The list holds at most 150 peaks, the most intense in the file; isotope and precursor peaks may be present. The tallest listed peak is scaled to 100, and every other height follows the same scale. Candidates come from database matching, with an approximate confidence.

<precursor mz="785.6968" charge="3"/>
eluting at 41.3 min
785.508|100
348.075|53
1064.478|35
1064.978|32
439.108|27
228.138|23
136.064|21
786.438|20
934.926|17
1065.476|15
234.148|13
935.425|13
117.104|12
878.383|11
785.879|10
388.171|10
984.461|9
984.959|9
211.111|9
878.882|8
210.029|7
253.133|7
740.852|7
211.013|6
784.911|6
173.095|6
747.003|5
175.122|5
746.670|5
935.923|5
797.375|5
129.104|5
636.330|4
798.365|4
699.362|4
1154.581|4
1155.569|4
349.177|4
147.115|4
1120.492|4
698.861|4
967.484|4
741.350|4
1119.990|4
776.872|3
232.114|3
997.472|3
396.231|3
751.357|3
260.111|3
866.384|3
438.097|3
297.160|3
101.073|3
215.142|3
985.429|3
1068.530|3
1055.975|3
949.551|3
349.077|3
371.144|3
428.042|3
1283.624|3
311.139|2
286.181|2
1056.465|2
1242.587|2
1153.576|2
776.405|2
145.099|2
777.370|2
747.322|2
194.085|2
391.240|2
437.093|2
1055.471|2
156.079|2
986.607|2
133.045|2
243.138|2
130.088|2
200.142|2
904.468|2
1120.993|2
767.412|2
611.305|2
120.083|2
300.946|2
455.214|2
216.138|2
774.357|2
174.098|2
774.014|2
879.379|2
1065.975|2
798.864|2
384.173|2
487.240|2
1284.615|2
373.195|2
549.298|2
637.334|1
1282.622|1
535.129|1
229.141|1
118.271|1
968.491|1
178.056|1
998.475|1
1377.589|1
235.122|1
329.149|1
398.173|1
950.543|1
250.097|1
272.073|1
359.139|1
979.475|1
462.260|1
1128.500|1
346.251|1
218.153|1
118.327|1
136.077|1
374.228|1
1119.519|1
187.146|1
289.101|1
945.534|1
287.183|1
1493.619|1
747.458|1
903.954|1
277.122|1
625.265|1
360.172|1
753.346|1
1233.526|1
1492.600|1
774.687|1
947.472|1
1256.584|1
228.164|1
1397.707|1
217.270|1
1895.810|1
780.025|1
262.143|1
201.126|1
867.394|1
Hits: {"VQC[Carbamidomethyl]VLC[Carbamidomethyl]DSREEIDDSSIDSK": "near certain"}
Modified residues: carbamidomethylation on C3 and carbamidomethylation on C6
Calculated monoisotopic mass: 2354.0366 Da
Error: +13.6 ppm
Share of listed intensity explained: 39%
Organism: Brochothrix thermosphacta
Measured neutral mass: 2354.069 Da
Residues whose order the peaks leave open: S8-E11
Peak annotations: 101.073 immonium Q; 129.104 y1-H2O; 130.088 y1-NH3; 133.045 immonium C(cam); 147.115 y1; 200.142 a2; 211.111 b2-NH3; 216.138 y2-H2O; 228.138 b2; 229.141 b2 M+1; 234.148 y2; 349.177 y3; 360.172 a3; 371.144 b3-NH3; 373.195 internal C[Carbamidomethyl]VL; 388.171 b3; 462.260 y4; 487.240 b4; 549.298 y5; 636.330 y6; 637.334 y6 M+1; 740.852 y13 2+; 741.350 y13 2+ M+1; 751.357 y7; 780.025 precursor-NH3 3+; 798.365 y14 2+; 798.864 y14 2+ M+1; 866.384 y8; 867.394 y8 M+1; 878.383 y15 2+; 878.882 y15 2+ M+1; 879.379 y15 2+ M+2; 934.926 y16 2+; 935.425 y16 2+ M+1; 935.923 y16 2+ M+2; 979.475 y9; 984.461 y17 2+; 984.959 y17 2+ M+1; 1055.471 y18-H2O 2+; 1055.975 y18-H2O 2+ M+1; 1064.478 y18 2+; 1064.978 y18 2+ M+1; 1065.476 y18 2+ M+2; 1065.975 y18 2+ M+3; 1119.990 y19-NH3 2+; 1120.492 y19-NH3 2+ M+1; 1120.993 y19-NH3 2+ M+2; 1128.500 y19 2+

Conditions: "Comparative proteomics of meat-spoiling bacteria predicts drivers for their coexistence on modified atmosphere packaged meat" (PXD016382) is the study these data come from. Proteolysis was carried out with trypsin. These are HCD spectra acquired on Q Exactive HF-X.